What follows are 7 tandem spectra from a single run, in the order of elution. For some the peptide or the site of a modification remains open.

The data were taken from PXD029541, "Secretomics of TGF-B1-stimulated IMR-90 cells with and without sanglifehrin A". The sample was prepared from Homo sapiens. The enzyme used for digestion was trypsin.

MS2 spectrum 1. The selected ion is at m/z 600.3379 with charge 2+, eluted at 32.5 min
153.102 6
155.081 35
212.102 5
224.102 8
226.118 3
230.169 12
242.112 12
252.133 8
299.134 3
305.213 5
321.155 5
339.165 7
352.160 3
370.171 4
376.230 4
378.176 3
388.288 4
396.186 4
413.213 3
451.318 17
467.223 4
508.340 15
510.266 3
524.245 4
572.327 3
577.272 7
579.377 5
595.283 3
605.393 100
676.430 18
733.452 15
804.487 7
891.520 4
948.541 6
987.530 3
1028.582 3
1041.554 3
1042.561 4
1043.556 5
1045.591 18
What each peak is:
y3	605.393
b2	155.081
y9	1045.591
y4	676.430
y1	451.318
y2	508.340
y5	733.452
int. PGS	242.112
b3	252.133
int. PGS-H2O	224.102
b8-H2O	577.272
int. PPGS	339.165
y6	804.487
y8	948.541
whole tag	305.213
y7	891.520
b7	524.245
int. PGSAG	370.171
b5	396.186
b6	467.223
b8	595.283
int. GAP	226.118
b5-H2O	378.176
Interpretation: GPPGSAGAPGK(tmtpro)
Confidence: confident
Alternative assignments: none in contention
Precursor error: -1.5 ppm
Bond coverage: 9 of 10
Species: Homo sapiens

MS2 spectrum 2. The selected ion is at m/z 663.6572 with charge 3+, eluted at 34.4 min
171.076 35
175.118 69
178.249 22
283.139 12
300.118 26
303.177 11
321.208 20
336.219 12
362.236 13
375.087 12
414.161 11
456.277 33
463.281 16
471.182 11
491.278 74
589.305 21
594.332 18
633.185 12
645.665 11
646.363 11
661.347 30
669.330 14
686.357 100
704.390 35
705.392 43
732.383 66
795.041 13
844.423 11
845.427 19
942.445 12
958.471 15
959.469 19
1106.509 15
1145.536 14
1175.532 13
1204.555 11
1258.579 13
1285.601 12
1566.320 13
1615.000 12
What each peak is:
y7	686.357
b2	491.278
y1	175.118
b5	732.383
int. P(ox)G	171.076
a5	704.390
b4	661.347
int. EP(ox)G	300.118
y6	589.305
b6	845.427
a2	463.281
y10	958.471
b9	1145.536
y7-NH3	669.330
b1	362.236
int. PGQ	283.139
b11-H2O	1285.601
y9	844.423
y3	303.177
int. P(ox)GEN	414.161
int. P(ox)GENG	471.182
Interpretation: (tmtpro)-GEP(ox)GAP(ox)GENGTPGQTGAR
Confidence: leaning
Alternative assignments: none in contention

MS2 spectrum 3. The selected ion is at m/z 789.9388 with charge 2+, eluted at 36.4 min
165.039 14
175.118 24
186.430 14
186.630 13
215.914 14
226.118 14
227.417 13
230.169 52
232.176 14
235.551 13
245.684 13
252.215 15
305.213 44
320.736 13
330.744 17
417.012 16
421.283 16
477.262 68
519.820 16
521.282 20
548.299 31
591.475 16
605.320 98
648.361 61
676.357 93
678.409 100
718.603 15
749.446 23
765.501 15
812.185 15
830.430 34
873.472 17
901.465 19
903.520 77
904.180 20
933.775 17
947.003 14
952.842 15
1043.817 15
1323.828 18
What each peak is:
y4	678.409
b4	605.320
b5	676.357
y7	903.520
b2	477.262
a5	648.361
whole tag	305.213
b7	830.430
b3	548.299
y5	749.446
b8	901.465
a8	873.472
int. GAP	226.118
Interpretation: (tmtpro)-GDAGAPGAP(ox)GGK(tmtpro)
Confidence: leaning
Alternative assignments: none in contention

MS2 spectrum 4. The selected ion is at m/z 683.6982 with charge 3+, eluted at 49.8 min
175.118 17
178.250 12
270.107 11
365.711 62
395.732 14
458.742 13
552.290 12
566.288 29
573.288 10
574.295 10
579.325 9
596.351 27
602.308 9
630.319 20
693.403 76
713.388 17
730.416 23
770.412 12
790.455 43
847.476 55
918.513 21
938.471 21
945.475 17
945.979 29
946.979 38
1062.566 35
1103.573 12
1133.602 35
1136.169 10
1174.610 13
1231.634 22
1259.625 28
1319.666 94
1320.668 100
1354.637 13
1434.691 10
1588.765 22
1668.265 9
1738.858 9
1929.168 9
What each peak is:
y15 isotope	1320.668
y15	1319.666
y7	693.403
b4++	365.711
y9	847.476
y8	790.455
y12	1062.566
y13	1133.602
b9++	566.288
b11	1259.625
y6	596.351
b4	730.416
a11	1231.634
y18	1588.765
y10	918.513
b11++	630.319
y1	175.118
b4-NH3	713.388
y8++	395.732
b6++	458.742
b5-NH3	770.412
int. GPN(deam)	270.107
y16	1434.691
y6-NH3	579.325
Interpretation: (tmtpro)-RGPN(deam)GEAGSAGPPGPPGLR
Confidence: confident
Alternative assignments: none in contention
Precursor error: +0.2 ppm
Bond coverage: 11 of 18
Species: Homo sapiens

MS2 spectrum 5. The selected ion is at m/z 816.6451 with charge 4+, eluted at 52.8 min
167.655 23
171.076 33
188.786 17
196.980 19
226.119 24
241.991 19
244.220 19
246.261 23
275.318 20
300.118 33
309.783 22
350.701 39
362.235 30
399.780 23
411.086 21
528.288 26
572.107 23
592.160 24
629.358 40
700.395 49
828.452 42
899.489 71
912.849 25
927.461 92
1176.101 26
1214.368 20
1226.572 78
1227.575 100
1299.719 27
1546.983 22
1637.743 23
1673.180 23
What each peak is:
y13 isotope	1227.575
y10	927.461
y13	1226.572
b8	899.489
b5	700.395
b7	828.452
b4	629.358
int. GEP(ox)	300.118
int. P(ox)G	171.076
b1	362.235
y6	528.288
int. PQ	226.119
y18	1637.743
Interpretation: (tmtpro)-GPP(ox)GAAGAP(ox)GPQGFQGPAGEP(ox)GEP(ox)GQTGPAGAR
Confidence: doubtful
Alternative assignments: none in contention

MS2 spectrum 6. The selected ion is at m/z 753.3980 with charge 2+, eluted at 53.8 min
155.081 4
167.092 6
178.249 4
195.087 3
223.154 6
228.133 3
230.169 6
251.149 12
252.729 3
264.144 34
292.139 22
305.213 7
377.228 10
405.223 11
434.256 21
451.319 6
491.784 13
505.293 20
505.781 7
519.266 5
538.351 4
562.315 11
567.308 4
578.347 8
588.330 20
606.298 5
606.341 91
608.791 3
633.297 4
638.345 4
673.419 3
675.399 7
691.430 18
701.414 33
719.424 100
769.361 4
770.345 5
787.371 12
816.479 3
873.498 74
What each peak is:
b4	719.424
b3	606.341
b6	873.498
b4-H2O	701.414
int. PGH	292.139
b1	434.256
b3-H2O	588.330
b2	505.293
a4	691.430
int. HL	251.149
y7	787.371
int. IPGH	405.223
a3	578.347
b7++	505.781
whole tag	305.213
int. GH-CO	167.092
int. HL-CO	223.154
y7-NH3	770.345
int. PGHLN	519.266
int. PGHLNS	606.298
y5	633.297
y7-H2O	769.361
int. PG	155.081
b5	816.479
int. LN	228.133
int. GH	195.087
Interpretation: (tmtpro)-EATIPGHLNSY
Confidence: confident
Alternative assignments: none in contention
Precursor error: -2.1 ppm
Bond coverage: 7 of 10
Species: Homo sapiens

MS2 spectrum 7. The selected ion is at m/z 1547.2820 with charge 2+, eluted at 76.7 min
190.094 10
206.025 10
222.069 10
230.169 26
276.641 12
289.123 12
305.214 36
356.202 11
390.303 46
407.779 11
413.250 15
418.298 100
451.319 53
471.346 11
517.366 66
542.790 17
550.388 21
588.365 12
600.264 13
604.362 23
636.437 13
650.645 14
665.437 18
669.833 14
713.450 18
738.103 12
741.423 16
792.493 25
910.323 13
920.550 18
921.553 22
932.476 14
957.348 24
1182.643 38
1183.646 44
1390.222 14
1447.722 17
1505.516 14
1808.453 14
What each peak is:
b1	418.298
b2	517.366
y1	451.319
a1	390.303
b7 isotope	1183.646
b7	1182.643
whole tag	305.214
b4	792.493
b5 isotope	921.553
y2	550.388
y3	713.450
b5	920.550
a3	636.437
Interpretation: (tmtpro)-LVFQQFDLEPSEGC(cam)FYDYVK(tmtpro) picked at isotope +1
Confidence: fairly confident
Alternative assignments: none in contention
Bond coverage: 8 of 19
Species: Homo sapiens